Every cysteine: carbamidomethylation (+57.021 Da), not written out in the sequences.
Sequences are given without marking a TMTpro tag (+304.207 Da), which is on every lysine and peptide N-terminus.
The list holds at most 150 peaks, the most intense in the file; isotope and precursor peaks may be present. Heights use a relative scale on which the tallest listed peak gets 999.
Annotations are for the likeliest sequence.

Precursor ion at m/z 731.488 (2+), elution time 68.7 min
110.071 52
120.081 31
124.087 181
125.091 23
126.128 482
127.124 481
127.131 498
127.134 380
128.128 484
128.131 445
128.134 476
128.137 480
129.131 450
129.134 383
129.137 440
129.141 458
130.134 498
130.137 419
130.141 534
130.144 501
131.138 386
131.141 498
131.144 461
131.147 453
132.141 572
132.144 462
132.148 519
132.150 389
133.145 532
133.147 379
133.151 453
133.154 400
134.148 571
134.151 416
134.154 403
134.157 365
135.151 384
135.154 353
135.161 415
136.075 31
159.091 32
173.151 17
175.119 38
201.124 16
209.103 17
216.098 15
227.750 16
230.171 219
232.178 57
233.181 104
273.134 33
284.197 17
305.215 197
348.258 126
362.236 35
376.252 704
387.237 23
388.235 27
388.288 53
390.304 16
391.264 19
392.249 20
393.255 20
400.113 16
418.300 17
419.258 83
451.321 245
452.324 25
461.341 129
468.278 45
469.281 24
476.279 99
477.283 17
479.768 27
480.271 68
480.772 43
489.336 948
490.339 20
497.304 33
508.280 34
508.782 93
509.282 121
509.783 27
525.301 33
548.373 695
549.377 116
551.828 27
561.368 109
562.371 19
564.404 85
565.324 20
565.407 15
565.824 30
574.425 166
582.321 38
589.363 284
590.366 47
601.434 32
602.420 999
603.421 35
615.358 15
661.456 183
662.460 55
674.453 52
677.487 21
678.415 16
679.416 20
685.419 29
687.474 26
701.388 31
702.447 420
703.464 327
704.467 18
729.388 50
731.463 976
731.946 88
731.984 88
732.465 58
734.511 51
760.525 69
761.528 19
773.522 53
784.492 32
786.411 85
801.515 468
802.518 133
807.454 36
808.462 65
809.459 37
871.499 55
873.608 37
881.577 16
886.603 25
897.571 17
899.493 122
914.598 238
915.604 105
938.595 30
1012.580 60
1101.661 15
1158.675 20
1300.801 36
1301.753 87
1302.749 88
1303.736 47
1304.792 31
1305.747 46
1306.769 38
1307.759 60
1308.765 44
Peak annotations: {"451.321": "y1", "548.373": "y2", "661.456": "y3", "760.525": "y4", "873.608": "y5", "419.258": "b1", "476.279": "b2", "589.363": "b3", "702.447": "b4", "801.515": "b5", "914.598": "b6", "685.419": "b4-NH3", "784.492": "b5-NH3", "897.571": "b6-NH3", "391.264": "a1", "561.368": "a3", "674.453": "a4", "773.522": "a5", "886.603": "a6", "284.197": "int. GLL", "305.215": "whole tag", "126.128": "tag reporter", "127.124": "tag reporter", "127.131": "tag reporter", "127.134": "tag reporter", "128.128": "tag reporter", "128.131": "tag reporter", "128.134": "tag reporter", "128.137": "tag reporter", "129.131": "tag reporter", "129.134": "tag reporter", "129.137": "tag reporter", "129.141": "tag reporter", "130.134": "tag reporter", "130.137": "tag reporter", "130.141": "tag reporter", "130.144": "tag reporter", "131.138": "tag reporter", "131.141": "tag reporter", "131.144": "tag reporter", "131.147": "tag reporter", "132.141": "tag reporter", "132.144": "tag reporter", "132.148": "tag reporter", "132.150": "tag reporter", "133.145": "tag reporter", "133.147": "tag reporter", "133.151": "tag reporter", "133.154": "tag reporter", "134.148": "tag reporter", "134.151": "tag reporter", "134.154": "tag reporter", "134.157": "tag reporter", "135.151": "tag reporter", "135.154": "tag reporter", "135.161": "tag reporter", "452.324": "y1 M+1", "477.283": "b2 M+1", "549.377": "y2 M+1", "562.371": "a3 M+1", "590.366": "b3 M+1", "662.460": "y3 M+1", "761.528": "y4 M+1", "802.518": "b5 M+1", "915.604": "b6 M+1"}
Putative peptide: NGLLVLPK
Estimated probability: 0.99
Modifications: only the fixed ones
Intensity explained: 72%
Backbone bonds with an ion: 7 of 7
Protein: Fanconi anemia group J protein (BRIP1, Q9BX63)
Taxon: Homo sapiens
Measured neutral mass: 1460.961 Da
Order not shown by the fragments: none

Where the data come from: The sample was taken from Homo sapiens. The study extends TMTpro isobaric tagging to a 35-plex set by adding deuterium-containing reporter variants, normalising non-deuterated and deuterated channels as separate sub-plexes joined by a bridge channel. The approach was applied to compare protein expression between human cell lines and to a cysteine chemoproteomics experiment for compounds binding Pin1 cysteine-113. Experimental condition: material: cells. Proteolysis: trypsin. Fragmentation by HCD.